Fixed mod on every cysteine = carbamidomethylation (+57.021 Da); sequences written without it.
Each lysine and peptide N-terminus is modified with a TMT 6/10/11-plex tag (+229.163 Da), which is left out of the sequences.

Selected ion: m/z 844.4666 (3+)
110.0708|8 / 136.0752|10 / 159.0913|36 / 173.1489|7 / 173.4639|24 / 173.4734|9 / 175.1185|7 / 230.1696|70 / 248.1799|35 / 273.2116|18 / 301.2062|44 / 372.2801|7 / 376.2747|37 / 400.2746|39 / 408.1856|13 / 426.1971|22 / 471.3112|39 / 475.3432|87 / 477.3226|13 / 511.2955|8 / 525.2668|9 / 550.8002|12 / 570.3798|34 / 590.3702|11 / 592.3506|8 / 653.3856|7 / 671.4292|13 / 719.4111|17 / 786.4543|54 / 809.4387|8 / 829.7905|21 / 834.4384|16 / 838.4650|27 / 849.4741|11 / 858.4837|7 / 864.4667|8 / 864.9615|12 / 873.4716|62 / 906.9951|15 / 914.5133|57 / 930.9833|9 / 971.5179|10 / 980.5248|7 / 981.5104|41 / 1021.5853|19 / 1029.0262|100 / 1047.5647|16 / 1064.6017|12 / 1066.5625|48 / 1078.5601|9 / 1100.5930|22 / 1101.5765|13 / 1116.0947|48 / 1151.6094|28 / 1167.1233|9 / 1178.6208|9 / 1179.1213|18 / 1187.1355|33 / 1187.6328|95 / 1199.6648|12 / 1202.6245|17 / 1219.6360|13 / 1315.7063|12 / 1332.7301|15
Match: AVAVTDQWVITAGRDEDVK [confident, 99%]
Modified residues: only the fixed ones | Elemental formula: C106[13C]8H185N27[15N]2O35 | Precursor error: -0.7 ppm | Intensity explained: 72% | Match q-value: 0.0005 | Protein: Putative transcriptional repressor protein (CTHT_0005420, G0RY49) | Protein positions: 286-304 | Measured neutral mass: 2530.378 Da | Stretches of unproven order: T11-A12, G13-R14
Peak identities: 1029.0262 b_17 2+ | 475.3432 y_2 | 230.1696 whole tag | 873.4716 y_13 2+ | 914.5133 b_7 | 786.4543 b_6 | 1116.0947 y_18 2+ | 1066.5625 y_17 2+ | 301.2062 b_1 | 981.5104 y_15 2+ | 471.3112 b_3 | 400.2746 b_2 | 376.2747 y_1 | 159.0913 imm. W | 570.3798 b_4 | 838.4650 precursor-H2O 3+ | 1100.5930 b_8 | 273.2116 a_1 | 719.4111 y_4 | 1202.6245 y_9-NH3 | 834.4384 y_5 | 1047.5647 y_7 | 906.9951 b_15 2+ | 1332.7301 y_10 | 1101.5765 y_8-NH3 | 1219.6360 y_9 | 671.4292 b_5 | 1315.7063 y_10-NH3 | 1199.6648 b_9 | 550.8002 y_8-H2O 2+ | 864.9615 y_13-NH3 2+ | 849.4741 b_14 2+ | 590.3702 y_3 | 971.5179 b_16 2+ | 930.9833 y_14 2+ | 1078.5601 b_18 2+ | 864.4667 y_13-H2O 2+ | 809.4387 y_12 2+ | 372.2801 a_2

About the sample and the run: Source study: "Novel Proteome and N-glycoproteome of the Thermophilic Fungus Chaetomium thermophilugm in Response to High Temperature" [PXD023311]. Sample source (organism): Thermochaetoides thermophila. Sample details: strain: CGMCC 3.17990; material: mycelium; medium: CCM medium; time: 3 days growth; temperature: 30, 50 and 55 °C mixed in one TMT set; fraction: 16. The proteins underwent trypsin digestion. How were the spectra acquired? On Q Exactive Plus, using HCD.